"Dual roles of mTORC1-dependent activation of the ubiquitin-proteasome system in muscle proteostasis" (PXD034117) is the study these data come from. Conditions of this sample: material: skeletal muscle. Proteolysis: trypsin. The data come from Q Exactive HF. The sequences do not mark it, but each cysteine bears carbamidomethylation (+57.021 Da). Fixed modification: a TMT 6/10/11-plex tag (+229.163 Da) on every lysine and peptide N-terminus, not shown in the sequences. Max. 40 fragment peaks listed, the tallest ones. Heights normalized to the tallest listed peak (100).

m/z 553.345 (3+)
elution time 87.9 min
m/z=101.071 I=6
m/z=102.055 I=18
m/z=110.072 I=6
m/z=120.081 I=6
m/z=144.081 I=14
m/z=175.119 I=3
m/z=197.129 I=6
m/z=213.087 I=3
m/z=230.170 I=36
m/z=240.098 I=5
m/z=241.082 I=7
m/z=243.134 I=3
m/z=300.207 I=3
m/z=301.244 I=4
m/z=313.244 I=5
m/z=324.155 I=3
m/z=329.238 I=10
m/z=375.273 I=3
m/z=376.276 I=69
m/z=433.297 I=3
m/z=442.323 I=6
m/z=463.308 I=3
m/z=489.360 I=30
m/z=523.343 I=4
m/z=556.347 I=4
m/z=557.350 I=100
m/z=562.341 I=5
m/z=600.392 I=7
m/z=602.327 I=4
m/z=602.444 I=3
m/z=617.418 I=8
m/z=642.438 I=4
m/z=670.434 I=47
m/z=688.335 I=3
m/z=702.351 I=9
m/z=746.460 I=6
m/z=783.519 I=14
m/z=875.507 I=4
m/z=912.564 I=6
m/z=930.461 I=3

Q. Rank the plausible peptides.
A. VLDIIEEQIK
Conf.: 0.99

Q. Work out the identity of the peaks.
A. 557.350 [b3]; 376.276 [y1]; 670.434 [b4]; 230.170 [intact tag]; 489.360 [y2]; 102.055 [imm E]; 783.519 [b5]; 329.238 [b1]; 617.418 [y3]; 600.392 [y3-NH3]; 912.564 [b6]; 101.071 [imm Q]; 746.460 [y4]; 442.323 [b2]; 301.244 [a1]; 875.507 [y5]; 642.438 [a4]; 243.134 [int. IE]

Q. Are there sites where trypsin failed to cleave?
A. None present.

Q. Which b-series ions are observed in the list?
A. b1, b2, b3, b4, b5 and b6.